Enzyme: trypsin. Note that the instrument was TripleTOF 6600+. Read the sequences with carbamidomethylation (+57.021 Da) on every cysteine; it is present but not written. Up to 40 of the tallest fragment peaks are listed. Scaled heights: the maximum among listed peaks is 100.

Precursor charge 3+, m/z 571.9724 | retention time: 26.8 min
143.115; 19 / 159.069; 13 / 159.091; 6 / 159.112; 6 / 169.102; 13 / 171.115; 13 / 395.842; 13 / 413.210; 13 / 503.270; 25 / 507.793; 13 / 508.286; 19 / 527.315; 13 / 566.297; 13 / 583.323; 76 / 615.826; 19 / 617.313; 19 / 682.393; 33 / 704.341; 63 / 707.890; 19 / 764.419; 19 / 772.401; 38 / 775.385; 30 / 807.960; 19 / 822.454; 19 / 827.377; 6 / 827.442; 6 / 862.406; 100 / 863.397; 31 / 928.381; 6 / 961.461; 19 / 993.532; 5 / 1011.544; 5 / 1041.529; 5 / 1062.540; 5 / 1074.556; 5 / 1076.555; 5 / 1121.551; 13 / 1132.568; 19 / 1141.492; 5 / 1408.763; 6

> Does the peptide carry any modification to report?
No.

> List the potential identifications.
AVPLAMGLVSASNPQMK, probability 0.99

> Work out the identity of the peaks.
171.115  b2
503.270  y4
566.297  y11 2+
583.323  b6
617.313  y5
704.341  y6
772.401  y15 2+
775.385  y7
862.406  y8
961.461  y9
1074.556  y10

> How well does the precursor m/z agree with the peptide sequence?
Error 0.0 ppm vs. calculated m/z 571.9724.